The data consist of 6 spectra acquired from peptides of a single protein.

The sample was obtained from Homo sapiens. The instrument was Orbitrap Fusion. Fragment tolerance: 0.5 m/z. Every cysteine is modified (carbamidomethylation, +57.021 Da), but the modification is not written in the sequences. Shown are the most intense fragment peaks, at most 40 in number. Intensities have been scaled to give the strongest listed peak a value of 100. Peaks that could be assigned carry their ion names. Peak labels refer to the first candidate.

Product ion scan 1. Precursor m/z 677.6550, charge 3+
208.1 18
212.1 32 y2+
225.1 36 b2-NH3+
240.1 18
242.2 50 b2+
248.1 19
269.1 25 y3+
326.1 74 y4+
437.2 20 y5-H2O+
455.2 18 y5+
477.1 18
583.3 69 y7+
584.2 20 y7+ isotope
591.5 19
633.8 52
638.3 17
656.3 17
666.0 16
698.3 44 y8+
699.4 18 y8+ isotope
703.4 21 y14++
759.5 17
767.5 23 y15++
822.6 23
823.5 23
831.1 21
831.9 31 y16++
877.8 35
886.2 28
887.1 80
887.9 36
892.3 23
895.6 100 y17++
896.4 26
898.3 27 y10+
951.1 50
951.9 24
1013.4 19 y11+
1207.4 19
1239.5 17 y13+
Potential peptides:
* LQQQQR(+10.01)PEDAEDGAEGGGK(+8.01) (confidence 99%)

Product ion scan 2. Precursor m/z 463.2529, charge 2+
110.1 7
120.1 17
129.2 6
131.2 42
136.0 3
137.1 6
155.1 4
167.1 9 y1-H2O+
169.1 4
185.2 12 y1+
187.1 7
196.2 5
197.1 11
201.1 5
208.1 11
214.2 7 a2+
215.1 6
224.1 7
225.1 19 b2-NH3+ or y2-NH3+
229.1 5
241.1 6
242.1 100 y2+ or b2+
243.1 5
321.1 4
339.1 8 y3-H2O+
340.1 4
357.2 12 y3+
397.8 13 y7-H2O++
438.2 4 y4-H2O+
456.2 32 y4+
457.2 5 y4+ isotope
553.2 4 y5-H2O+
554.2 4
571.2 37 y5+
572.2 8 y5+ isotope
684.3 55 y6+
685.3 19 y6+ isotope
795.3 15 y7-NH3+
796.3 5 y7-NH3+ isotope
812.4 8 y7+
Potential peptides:
* LQIDVDGR(+10.01) (confidence 99%)

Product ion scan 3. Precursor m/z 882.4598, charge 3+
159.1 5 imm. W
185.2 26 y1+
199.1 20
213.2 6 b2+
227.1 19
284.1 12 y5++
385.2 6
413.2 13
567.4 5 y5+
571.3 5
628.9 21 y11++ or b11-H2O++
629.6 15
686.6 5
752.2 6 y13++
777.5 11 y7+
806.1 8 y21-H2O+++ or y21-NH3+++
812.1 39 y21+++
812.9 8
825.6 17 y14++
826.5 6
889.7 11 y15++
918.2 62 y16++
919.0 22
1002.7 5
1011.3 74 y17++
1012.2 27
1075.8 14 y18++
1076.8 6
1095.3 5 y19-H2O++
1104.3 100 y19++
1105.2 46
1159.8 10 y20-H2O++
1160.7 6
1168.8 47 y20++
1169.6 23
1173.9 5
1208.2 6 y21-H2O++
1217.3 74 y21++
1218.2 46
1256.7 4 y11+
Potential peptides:
* IVPEGEWGQFMDALR(+10.01)EPLPATLR(+10.01) (confidence 99%)

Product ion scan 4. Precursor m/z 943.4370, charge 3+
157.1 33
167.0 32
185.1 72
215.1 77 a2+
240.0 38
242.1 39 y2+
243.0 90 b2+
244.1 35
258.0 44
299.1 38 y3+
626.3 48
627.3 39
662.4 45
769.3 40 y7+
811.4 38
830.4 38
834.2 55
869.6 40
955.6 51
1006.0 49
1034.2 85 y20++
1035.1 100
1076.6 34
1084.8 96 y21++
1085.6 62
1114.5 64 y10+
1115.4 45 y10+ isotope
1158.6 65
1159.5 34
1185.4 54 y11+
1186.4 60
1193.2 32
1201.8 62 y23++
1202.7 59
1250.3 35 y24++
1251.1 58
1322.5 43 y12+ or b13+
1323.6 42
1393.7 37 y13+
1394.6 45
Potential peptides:
* LESPSFTGTGDTEIAHATEDLENNGSK(+8.01) (confidence 99%)

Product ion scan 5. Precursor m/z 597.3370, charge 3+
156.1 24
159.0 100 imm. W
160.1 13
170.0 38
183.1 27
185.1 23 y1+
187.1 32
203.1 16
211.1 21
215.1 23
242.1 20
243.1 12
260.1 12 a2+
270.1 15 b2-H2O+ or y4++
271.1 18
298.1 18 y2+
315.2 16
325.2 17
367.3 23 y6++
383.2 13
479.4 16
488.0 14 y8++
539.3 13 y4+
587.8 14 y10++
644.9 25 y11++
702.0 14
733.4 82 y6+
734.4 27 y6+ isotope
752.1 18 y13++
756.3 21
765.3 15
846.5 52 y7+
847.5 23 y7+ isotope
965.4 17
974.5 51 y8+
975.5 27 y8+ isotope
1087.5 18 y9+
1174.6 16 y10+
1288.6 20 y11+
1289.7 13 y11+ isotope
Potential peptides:
* WTTLNSLQLHGLQLR(+10.01) (confidence 99%)

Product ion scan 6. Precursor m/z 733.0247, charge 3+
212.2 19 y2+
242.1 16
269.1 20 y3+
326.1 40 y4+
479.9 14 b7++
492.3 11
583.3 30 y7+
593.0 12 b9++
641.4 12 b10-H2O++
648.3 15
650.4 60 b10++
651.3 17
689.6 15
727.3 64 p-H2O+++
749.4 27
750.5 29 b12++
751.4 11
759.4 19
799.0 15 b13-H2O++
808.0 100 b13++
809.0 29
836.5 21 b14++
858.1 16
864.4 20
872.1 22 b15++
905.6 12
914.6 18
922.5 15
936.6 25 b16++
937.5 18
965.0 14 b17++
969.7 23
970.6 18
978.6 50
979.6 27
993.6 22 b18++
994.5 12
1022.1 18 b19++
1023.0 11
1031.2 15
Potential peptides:
* R(+10.01)LQQQQR(+10.01)PEDAEDGAEGGGK(+8.01) (confidence 99%)

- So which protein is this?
  RNA cytosine C(5)-methyltransferase NSUN2 (NSUN2, Q08J23).

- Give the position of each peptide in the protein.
  RLQQQQRPEDAEDGAEGGGK (9-28), LQQQQRPEDAEDGAEGGGK (10-28), IVPEGEWGQFMDALREPLPATLR (57-79), LQIDVDGR (249-256), WTTLNSLQLHGLQLR (287-301), LESPSFTGTGDTEIAHATEDLENNGSK (471-497).

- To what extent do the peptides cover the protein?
  93 of 767 residues, which is 12%.